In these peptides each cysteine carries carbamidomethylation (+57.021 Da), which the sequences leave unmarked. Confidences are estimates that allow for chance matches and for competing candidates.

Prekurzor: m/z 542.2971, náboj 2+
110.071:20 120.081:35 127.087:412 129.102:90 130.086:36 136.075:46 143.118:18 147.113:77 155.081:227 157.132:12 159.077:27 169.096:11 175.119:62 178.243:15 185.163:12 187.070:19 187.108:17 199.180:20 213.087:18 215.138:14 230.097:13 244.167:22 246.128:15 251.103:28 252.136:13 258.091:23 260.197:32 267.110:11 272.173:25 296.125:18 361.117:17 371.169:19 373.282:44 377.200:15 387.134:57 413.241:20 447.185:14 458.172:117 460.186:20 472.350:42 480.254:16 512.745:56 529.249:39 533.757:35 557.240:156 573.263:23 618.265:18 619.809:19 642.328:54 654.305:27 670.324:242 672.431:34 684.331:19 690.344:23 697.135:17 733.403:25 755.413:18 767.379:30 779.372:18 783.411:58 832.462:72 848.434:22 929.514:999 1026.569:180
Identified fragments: y_1 +K at 147.113, y_2 +I at 260.197, y_3 +L at 373.282, y_4 +V at 472.350, y_6 +EA at 672.431, y_7 +C at 832.462, y_8 +P at 929.514, y_9 +P at 1026.569, b_2 +GP at 155.081, b_3 +P at 252.136, y_1-H2O at 129.102, y_1-NH3 at 130.086, a_2 at 127.087, PC-CO internal at 230.097, PC internal at 258.091, CEA internal at 361.117, PCE internal at 387.134, EAVL internal at 413.241, PCEA internal at 458.172, CEAV internal at 460.186, PCEAV internal at 557.240, PCEAVL internal at 670.324
Ranked matches:
1) GPPCEAVLIK (0.99)
PTMs: only the fixed ones; Calculated mass: 1082.5794 Da; Precursor mass error: +0.2 ppm; Share of listed intensity explained: 74%; Cleavages seen: 8 of 9; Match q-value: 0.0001; Measured neutral mass: 1082.580 Da; Order not shown by the fragments: E5-A6

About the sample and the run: Spermatostyles microdissected from seminal vesicles, sperm removed, solubilised in Laemmli buffer, separated by SDS-PAGE into 4 slices, in-gel trypsin digestion; nanoLC C18 90 min gradient on Orbitrap Fusion Lumos, data-dependent top-20 CID MS/MS. The sample: organism: Cuerna striata; material: spermatostyles (pooled from several males); extract: SDS-PAGE gel slice, in-gel tryptic digest; fraction: gel slice 3. Proteins were subjected to digestion with trypsin. MS instrument: Orbitrap Fusion Lumos.